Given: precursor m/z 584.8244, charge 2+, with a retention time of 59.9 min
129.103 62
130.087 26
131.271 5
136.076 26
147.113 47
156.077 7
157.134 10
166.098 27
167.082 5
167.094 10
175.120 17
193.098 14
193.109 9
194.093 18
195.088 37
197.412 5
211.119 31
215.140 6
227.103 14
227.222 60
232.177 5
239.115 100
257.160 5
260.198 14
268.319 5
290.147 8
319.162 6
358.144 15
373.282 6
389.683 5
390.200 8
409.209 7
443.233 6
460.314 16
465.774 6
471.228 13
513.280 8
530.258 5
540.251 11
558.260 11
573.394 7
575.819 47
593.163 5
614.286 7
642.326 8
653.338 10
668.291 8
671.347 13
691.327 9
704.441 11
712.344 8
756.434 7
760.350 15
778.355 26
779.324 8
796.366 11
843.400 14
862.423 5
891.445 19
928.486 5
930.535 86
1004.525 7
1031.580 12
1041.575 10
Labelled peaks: [(147.113, "y1 +K"), (260.198, "y2 +L"), (373.282, "y3 +L"), (460.314, "y4 +S"), (573.394, "y5 +I"), (704.441, "y6 +M"), (930.535, "y8 +PE"), (465.774, "y8²⁺"), (1031.580, "y9 +T"), (239.115, "b2 +HT"), (796.366, "b7"), (129.103, "y1-H2O"), (130.087, "y1-NH3"), (691.327, "b6-H2O"), (778.355, "b7-H2O"), (389.683, "b7-H2O²⁺"), (891.445, "b8-H2O"), (1004.525, "b9-H2O"), (211.119, "a2"), (575.819, "prec-H2O²⁺"), (227.103, "int. PE"), (358.144, "int. PEM"), (471.228, "int. PEMI"), (558.260, "int. PEMIS"), (671.347, "int. PEMISL")]
Plausible peptides:
#1 HTPEMISLLK	99%
Modified residues: none; Elemental formula: C52H89N13O15S; Calculated monoisotopic mass: 1167.6322 Da; Mass error: +1.8 ppm; Share of listed intensity explained: 58%; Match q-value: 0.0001; Protein: Glutaryl-CoA dehydrogenase, mitochondrial (gcdha, Q6P3I8); Residues: 365-374; Species: Danio rerio

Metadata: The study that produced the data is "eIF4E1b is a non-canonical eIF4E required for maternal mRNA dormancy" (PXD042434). The material is from Danio rerio. Protein digestion was performed with trypsin. Fragmented using HCD.